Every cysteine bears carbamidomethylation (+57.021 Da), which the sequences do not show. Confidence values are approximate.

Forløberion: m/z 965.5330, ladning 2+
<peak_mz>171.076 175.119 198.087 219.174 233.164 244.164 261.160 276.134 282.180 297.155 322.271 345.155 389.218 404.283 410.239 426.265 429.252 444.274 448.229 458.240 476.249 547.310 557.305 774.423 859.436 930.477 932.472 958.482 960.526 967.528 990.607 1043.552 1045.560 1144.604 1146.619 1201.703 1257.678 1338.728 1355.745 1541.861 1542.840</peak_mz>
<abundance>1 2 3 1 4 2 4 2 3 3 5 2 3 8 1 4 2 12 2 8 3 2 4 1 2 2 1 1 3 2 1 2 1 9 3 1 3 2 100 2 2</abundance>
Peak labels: y1 +R 175.119, y3 +LC 448.229, y6 +NLV 774.423, y8 +SV 960.526, y12 1355.745, y14 +SV 1541.861, b2 +LF 261.160, b3 +Q 389.218, b4 +S 476.249, y12-NH3 1338.728, b4-H2O 458.240, b5-H2O 557.305, a2 233.164, int FQ 276.134
Interpretation: LFQSVPIGQSVNLVLCR [high, 99%]
Calculated monoisotopic mass: 1929.0506 Da; Explained intensity: 63%; Bonds covered: 8 of 16; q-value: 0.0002; Taxon: Homo sapiens; Measured neutral mass: 1929.051 Da; Residues whose order the peaks leave open: L1-F2, P6-Q9, S10-V11, N12-V14, L15-C16

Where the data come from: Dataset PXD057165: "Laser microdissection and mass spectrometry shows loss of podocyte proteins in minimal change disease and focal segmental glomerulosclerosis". The sample analysed here came from Homo sapiens. Sample conditions: material: kidney glomeruli (laser-microdissected, FFPE biopsy); clinical group: membranous nephropathy. Cleaved with trypsin. Acquisition was done on Q Exactive.